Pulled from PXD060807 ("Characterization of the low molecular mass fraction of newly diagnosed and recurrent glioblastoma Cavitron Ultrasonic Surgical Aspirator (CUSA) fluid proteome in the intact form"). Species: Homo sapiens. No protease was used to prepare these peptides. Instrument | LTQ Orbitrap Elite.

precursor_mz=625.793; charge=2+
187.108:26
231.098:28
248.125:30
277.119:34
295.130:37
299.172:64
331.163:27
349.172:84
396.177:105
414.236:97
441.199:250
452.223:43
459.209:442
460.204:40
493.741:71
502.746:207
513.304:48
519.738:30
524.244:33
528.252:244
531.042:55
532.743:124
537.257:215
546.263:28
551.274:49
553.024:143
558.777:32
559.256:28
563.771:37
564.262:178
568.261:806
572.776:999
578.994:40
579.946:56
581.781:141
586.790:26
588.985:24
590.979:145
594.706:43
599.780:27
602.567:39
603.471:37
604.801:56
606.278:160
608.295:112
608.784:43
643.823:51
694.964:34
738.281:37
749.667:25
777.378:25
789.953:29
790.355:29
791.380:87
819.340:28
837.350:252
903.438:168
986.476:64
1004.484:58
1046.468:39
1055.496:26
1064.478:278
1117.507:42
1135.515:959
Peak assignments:
414.236	y5
513.304	y6
791.380	y8
187.108	b2
331.163	b4
460.204	b5
738.281	b7
837.350	b8
1064.478	b11
1135.515	b12
819.340	b8-18
1046.468	b11-18
1117.507	b12-18
299.172	int GGLA
Possible sequences: {"VSSGEMM(+15.99)VGGLAP": "uncertain", "VSSGEM(+15.99)MVGGLAP": "uncertain"}
Positional isomers that this scan does not fully resolve.
Source protein: Glial fibrillary acidic protein (GFAP, P14136); Species: Homo sapiens